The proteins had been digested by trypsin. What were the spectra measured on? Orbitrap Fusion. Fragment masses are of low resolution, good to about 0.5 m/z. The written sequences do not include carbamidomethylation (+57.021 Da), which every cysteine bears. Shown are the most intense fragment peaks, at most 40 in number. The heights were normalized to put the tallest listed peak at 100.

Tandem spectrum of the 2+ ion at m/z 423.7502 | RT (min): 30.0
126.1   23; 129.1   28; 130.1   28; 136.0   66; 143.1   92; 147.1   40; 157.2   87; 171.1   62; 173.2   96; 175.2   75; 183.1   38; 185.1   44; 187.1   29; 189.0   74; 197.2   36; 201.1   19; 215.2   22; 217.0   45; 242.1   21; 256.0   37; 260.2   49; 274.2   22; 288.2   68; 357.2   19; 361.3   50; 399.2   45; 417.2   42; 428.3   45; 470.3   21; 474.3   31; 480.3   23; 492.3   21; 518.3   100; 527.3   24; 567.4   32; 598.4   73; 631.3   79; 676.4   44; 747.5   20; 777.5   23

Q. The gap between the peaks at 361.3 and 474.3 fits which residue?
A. The peaks are 113.0 apart, matching leucine or isoleucine (L/I) with residue mass 113.1.

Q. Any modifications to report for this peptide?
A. None to report.

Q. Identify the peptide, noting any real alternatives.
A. VASDITLK
How sure: 99%

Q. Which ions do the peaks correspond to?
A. y1-H2O+ = 129.1 | a2+ = 143.1 | y1+ = 147.1 | b2+ = 171.1 | y2-H2O+ = 242.1 | y2+ = 260.2 | y3+ = 361.3 | y4+ = 474.3 | y6+ = 676.4 | y7+ = 747.5

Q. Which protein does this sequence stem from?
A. Acyl-CoA dehydrogenase (fadE23, I7G5N6), residues 346 to 353.

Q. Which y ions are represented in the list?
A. y1, y2, y3, y4, y6 and y7.

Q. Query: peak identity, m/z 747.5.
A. The ion at m/z 747.5 is y7+, corresponding to the last 7 residues (ASDITLK), charge 1+.